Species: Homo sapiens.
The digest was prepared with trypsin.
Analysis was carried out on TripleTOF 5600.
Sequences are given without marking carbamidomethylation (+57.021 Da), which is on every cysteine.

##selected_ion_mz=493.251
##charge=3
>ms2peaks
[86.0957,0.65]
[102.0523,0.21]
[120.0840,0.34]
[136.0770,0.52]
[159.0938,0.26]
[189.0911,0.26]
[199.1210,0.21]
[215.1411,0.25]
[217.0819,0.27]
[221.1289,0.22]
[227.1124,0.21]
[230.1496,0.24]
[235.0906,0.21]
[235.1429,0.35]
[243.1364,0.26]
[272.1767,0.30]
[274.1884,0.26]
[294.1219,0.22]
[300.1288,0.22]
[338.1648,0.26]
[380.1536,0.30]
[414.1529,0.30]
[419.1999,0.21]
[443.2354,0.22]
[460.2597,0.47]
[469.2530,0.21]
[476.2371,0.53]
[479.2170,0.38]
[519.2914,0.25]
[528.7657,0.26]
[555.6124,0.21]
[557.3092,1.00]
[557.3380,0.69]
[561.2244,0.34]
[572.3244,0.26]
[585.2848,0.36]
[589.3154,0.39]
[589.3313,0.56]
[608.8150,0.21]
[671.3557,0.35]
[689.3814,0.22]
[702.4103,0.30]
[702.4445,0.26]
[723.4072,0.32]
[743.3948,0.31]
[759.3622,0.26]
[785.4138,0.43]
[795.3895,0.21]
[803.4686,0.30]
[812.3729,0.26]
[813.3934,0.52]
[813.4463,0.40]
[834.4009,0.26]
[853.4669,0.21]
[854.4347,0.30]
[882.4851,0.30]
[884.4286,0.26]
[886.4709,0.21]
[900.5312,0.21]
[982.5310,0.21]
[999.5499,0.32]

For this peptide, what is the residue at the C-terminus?
R (arginine).

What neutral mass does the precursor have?
The m/z less the proton mass (1.00728), all multiplied by 3, is 1476.731 Da.

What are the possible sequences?
SEYVITNNPWVR [near certain, 99%]

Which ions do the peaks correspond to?
y4 557.3092, imm. L/I 86.0957, imm. Y 136.0770, y3 460.2597, y6 785.4138, b4 479.2170, y5 671.3557, y8 999.5499, b2 217.0819, imm. W 159.0938, y2 274.1884, y3-NH3 443.2354